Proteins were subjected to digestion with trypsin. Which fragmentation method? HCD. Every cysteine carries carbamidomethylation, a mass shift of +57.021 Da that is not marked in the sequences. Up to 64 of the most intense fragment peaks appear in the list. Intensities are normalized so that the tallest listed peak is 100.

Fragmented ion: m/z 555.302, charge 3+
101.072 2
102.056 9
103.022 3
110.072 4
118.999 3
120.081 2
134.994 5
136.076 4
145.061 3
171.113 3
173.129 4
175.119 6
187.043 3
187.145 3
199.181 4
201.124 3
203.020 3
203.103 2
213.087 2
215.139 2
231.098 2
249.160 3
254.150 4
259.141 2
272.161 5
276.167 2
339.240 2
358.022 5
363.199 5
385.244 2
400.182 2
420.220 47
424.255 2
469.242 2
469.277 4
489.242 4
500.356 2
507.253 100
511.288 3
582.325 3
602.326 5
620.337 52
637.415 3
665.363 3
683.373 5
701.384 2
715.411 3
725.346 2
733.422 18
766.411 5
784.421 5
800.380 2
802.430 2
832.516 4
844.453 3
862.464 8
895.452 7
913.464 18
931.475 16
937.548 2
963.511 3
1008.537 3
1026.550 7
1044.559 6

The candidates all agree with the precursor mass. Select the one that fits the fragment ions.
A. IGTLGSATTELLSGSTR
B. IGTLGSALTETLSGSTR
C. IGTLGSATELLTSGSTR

A
b and y ion matches: 16 for A, 10 for B and 10 for C.

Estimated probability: 0.99
What each peak is: 102.056 imm E | 145.061 internal GS | 171.113 b2 | 173.129 internal LS-CO | 175.119 y1 | 187.145 internal TL-CO | 201.124 internal LS | 203.103 internal TT | 213.087 internal TE-H2O | 215.139 internal TL | 231.098 internal TE | 254.150 b3-H2O | 259.141 y2-NH3 | 272.161 b3 | 276.167 y2 | 363.199 y3 | 385.244 b4 | 420.220 y4 | 424.255 b5-H2O | 489.242 y5-H2O | 507.253 y5 | 511.288 b6-H2O | 582.325 b7-H2O | 602.326 y6-H2O | 620.337 y6 | 683.373 b8-H2O | 701.384 b8 | 715.411 y7-H2O | 733.422 y7 | 784.421 b9-H2O | 802.430 b9 | 844.453 y8-H2O | 862.464 y8 | 913.464 b10-H2O | 931.475 b10 | 963.511 y9 | 1026.550 b11-H2O | 1044.559 b11